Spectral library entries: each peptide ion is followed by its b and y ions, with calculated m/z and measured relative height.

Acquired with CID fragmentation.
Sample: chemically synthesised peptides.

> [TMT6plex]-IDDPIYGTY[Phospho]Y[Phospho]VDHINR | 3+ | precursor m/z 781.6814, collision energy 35
270.16   6 y4++
289.16   7 y2
327.67   4 y5++
343.25   12 b1
377.20   15 y6++
402.25   13 y3
458.28   33 b2
498.72   5 y7++
539.30   32 y4
573.31   100 b3
620.23   23 y8++
654.33   20 y5
670.36   45 b4
699.27   51 y10++
753.40   77 y6
783.45   6 b5
837.34   11 y12++
885.87   55 y13++
943.38   9 y14++
946.51   47 b6
971.40   22 b13++
996.43   12 y7
1000.90   12 y15++
1003.53   19 b7
1027.94   6 b14++
1084.96   23 b15++
1104.58   6 b8
1239.46   12 y8
1340.51   3 y9
1347.61   3 b9
1397.53   8 y10
1560.59   2 y11
1804.73   2 b12

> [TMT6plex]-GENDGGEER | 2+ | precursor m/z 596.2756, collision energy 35
175.12   4 y1
287.19   3 b1
304.16   46 y2
331.64   2 y6++
416.23   7 b2
433.20   2 y3
453.18   2 y8++
490.23   3 y4
530.28   11 b3
547.25   94 y5
645.30   100 b4
662.27   2 y6
702.33   5 b5
759.35   6 b6
776.32   6 y7
888.39   62 b7
905.36   1 y8
1017.43   19 b8

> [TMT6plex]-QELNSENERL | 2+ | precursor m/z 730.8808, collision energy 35
288.20   15 y2
330.67   10 y5++
358.23   25 b1
487.27   50 b2
531.29   40 y4
600.36   30 b3
660.33   5 y5
665.33   100 b9++
714.40   35 b4
747.36   10 y6
801.43   15 b5
861.41   25 y7
930.47   55 b6
974.49   45 y8
1044.52   20 b7
1103.53   30 y9
1173.56   35 b8

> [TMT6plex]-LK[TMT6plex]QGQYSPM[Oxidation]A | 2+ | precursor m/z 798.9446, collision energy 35
334.14   27 y3
507.33   13 b5++
588.86   33 b6++
632.38   100 b7++
700.51   7 b2
754.42   47 b9++
769.32   13 y7
828.57   7 b3
1013.65   13 b5
1176.71   20 b6
1263.75   60 b7

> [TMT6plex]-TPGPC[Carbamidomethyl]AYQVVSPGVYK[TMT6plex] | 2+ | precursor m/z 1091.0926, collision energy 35
331.22   6 b1
376.28   12 y1
485.29   3 b3
539.34   13 y2
638.41   3 y3
695.43   8 y4
742.38   4 b5
792.48   76 y5
813.41   6 b6
848.95   2 y13++
877.46   5 y14++
879.51   64 y6
925.99   100 y15++
976.48   13 b7
978.58   36 y7
1077.65   14 y8
1104.53   10 b8
1203.60   19 b9
1205.71   9 y9
1302.67   30 b10
1368.77   11 y10
1389.70   25 b11
1439.81   4 y11
1543.78   2 b13
1642.85   6 b14
1696.89   4 y13
1753.91   3 y14
1805.91   5 b15
1850.97   18 y15

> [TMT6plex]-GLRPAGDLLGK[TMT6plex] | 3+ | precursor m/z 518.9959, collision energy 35
278.69   4 b3++
376.28   3 y1
391.25   1 b6++
400.28   16 b2
433.30   23 y2
448.76   100 b7++
500.31   2 y8++
505.30   9 b8++
546.38   12 y3
556.38   2 b3
561.85   8 b9++
590.36   3 b10++
659.47   43 y4
774.49   1 y5
896.52   2 b7
999.60   2 y8

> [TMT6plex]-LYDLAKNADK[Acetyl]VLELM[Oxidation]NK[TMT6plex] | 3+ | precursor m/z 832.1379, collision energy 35
343.25   8 b1
375.72   12 y4++
376.28   45 y1
440.24   2 y5++
467.28   1 b6++
490.32   39 y2
496.79   14 y6++
506.32   5 b2
524.31   6 b7++
546.32   9 y7++
559.82   7 b8++
617.34   14 b9++
621.34   7 b3
631.37   13 y8++
637.35   70 y3
702.39   41 b10++
734.43   26 b4
750.44   68 y4
751.92   100 b11++
781.43   8 y11++
805.47   53 b5
808.47   44 b12++
845.47   1 y12++
872.99   39 b13++
879.48   42 y5
929.53   44 b14++
933.56   12 b6
937.53   7 y14++
992.56   52 y6
995.05   17 y15++
1003.05   43 b15++
1047.60   8 b7
1060.07   24 b16++
1076.58   10 y16++
1091.63   12 y7
1118.64   7 b8
1233.67   5 b9
1261.74   3 y8
1376.77   2 y9
1403.77   4 b10
1447.80   1 y10
1502.84   5 b11
1615.93   4 b12
1744.97   2 b13

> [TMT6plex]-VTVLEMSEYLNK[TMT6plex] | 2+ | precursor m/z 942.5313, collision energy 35
329.24   32 b1
376.28   33 y1
430.29   41 b2
490.32   46 y2
491.77   8 y6++
529.35   57 b3
603.40   35 y3
642.44   54 b4
727.89   2 y10++
766.47   67 y4
771.48   100 b5
778.42   1 y11++
895.51   27 y5
902.52   55 b6
982.54   69 y6
989.55   28 b7
1113.58   77 y7
1118.60   37 b8
1242.62   63 y8
1281.66   37 b9
1355.71   65 y9
1394.74   31 b10
1454.78   23 y10
1508.79   17 b11
1555.82   55 y11

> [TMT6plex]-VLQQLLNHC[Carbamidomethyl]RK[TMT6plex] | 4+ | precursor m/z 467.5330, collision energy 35
277.16   2 y4+++
315.17   2 y5+++
329.24   12 b1
346.71   6 y3++
352.87   12 y6+++
376.28   4 y1
390.56   12 y7+++
415.24   14 y4++
433.25   5 y8+++
442.32   32 b2
472.26   15 y5++
497.95   3 b10+++
513.63   1 y10+++
528.80   100 y6++
570.38   26 b3
585.34   98 y7++
588.36   2 b8++
649.37   51 y8++
698.44   31 b4
811.52   4 b5

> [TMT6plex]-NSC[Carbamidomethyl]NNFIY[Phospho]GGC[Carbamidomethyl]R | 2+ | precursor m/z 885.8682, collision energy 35
335.15   4 y2
344.21   37 b1
392.17   9 y3
403.16   33 y6++
431.25   24 b2
449.19   41 y4
476.69   7 y7++
533.71   1 y8++
591.28   27 b3
692.22   86 y5
705.32   49 b4
714.27   11 y11++
805.31   72 y6
819.36   100 b5
952.37   48 y7
966.43   69 b6
1066.42   52 y8
1079.51   100 b7
1180.46   27 y9
1322.54   52 b8
1340.49   10 y10
1379.57   25 b9
1427.52   42 y11
1436.59   15 b10
1596.62   36 b11

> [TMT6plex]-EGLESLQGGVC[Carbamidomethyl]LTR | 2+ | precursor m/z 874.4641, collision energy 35
276.17   3 y2
359.21   31 b1
389.25   6 y3
416.23   29 b2
502.27   4 y9++
529.32   41 b3
545.79   1 y10++
549.28   15 y4
648.35   5 y5
658.36   80 b4
705.37   16 y6
745.39   50 b5
762.39   56 y7
858.48   32 b6
890.45   33 y8
986.54   56 b7
1003.54   29 y9
1043.56   14 b8
1090.57   100 y10
1100.58   25 b9
1199.65   38 b10
1219.61   48 y11
1332.69   12 y12
1359.68   13 b11
1389.72   64 y13
1472.76   11 b12
1573.81   22 b13

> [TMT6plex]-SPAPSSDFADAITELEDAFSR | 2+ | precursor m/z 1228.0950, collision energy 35
409.22   2 y3
480.26   34 y4
485.29   24 b3
595.28   11 y5
724.33   4 y6
756.41   4 b6
837.41   15 y7
871.44   63 b7
966.45   7 y8
985.95   5 y18++
1018.50   13 b8
1067.50   31 y9
1070.00   25 y20++
1089.54   11 b9
1180.58   15 y10
1204.57   78 b10
1251.62   100 y11
1275.61   12 b11
1366.65   15 y12
1388.69   15 b12
1437.69   10 y13
1489.74   1 b13
1584.75   58 y14
1618.78   9 b14
1699.78   4 y15
1731.86   4 b15
1786.81   4 y16
1860.91   4 b16
1873.84   5 y17
1970.90   17 y18
1975.93   25 b17